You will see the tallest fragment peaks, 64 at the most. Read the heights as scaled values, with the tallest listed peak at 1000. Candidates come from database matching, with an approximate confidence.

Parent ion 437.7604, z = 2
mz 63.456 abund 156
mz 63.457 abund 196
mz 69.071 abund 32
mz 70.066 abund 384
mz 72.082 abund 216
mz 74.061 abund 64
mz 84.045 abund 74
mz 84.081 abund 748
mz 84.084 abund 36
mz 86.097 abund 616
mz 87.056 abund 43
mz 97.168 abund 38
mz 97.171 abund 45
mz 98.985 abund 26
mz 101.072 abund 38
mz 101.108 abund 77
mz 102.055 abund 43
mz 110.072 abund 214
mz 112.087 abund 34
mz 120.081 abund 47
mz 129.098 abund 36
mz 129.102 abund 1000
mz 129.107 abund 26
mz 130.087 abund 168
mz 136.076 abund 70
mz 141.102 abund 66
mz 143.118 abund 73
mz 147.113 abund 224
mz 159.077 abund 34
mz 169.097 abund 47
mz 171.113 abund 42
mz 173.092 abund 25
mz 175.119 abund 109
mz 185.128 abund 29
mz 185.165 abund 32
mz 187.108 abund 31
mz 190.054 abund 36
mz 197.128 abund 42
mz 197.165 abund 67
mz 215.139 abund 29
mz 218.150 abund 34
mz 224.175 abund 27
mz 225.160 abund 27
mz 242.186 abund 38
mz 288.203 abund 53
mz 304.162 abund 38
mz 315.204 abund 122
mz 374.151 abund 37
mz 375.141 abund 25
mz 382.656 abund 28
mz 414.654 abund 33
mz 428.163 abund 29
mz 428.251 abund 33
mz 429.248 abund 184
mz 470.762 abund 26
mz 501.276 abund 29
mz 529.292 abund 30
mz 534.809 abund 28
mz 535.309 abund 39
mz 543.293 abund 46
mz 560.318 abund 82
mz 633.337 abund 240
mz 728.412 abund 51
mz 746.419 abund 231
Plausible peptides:
#1 KLGFNPAK	confident
Modified residues: none
Formula: C41H67N11O10
Calculated monoisotopic mass: 873.5072 Da
Intensity explained: 64%
Cleavages seen: 6 of 7
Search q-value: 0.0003
Protein: Elongation factor 1 alpha-like factor (eRF3, P91944)
Position in protein: 368-375
Protein's organism: Drosophila melanogaster
Measured neutral mass: 873.506 Da
Residues whose order the peaks leave open: G3-F4
Ion assignments:
mz 63.456 abund 156 ?
mz 63.457 abund 196 ?
mz 69.071 abund 32 ?
mz 70.066 abund 384 immonium P
mz 72.082 abund 216 ?
mz 74.061 abund 64 ?
mz 84.045 abund 74 ?
mz 84.081 abund 748 immonium K-NH3
mz 84.084 abund 36 ?
mz 86.097 abund 616 immonium L/I
mz 87.056 abund 43 immonium N
mz 97.168 abund 38 ?
mz 97.171 abund 45 ?
mz 98.985 abund 26 ?
mz 101.072 abund 38 ?
mz 101.108 abund 77 a1
mz 102.055 abund 43 ?
mz 110.072 abund 214 ?
mz 112.087 abund 34 ?
mz 120.081 abund 47 immonium F
mz 129.098 abund 36 ?
mz 129.102 abund 1000 y1-H2O
mz 129.107 abund 26 ?
mz 130.087 abund 168 y1-NH3
mz 136.076 abund 70 ?
mz 141.102 abund 66 ?
mz 143.118 abund 73 ?
mz 147.113 abund 224 y1
mz 159.077 abund 34 ?
mz 169.097 abund 47 ?
mz 171.113 abund 42 ?
mz 173.092 abund 25 ?
mz 175.119 abund 109 ?
mz 185.128 abund 29 ?
mz 185.165 abund 32 ?
mz 187.108 abund 31 ?
mz 190.054 abund 36 ?
mz 197.128 abund 42 ?
mz 197.165 abund 67 ?
mz 215.139 abund 29 ?
mz 218.150 abund 34 y2
mz 224.175 abund 27 b2-H2O
mz 225.160 abund 27 b2-NH3
mz 242.186 abund 38 b2
mz 288.203 abund 53 ?
mz 304.162 abund 38 ?
mz 315.204 abund 122 y3
mz 374.151 abund 37 ?
mz 375.141 abund 25 ?
mz 382.656 abund 28 ?
mz 414.654 abund 33 ?
mz 428.163 abund 29 ?
mz 428.251 abund 33 ?
mz 429.248 abund 184 y4
mz 470.762 abund 26 ?
mz 501.276 abund 29 ?
mz 529.292 abund 30 ?
mz 534.809 abund 28 ?
mz 535.309 abund 39 ?
mz 543.293 abund 46 b5-NH3
mz 560.318 abund 82 b5
mz 633.337 abund 240 y6
mz 728.412 abund 51 b7
mz 746.419 abund 231 y7

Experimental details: The sample analysed here came from Drosophila melanogaster. The sample: strain: S2R+; material: cells; genotype: control knockdown (lacZ dsRNA). Proteolysis: trypsin. Acquisition: HCD on Q Exactive Plus.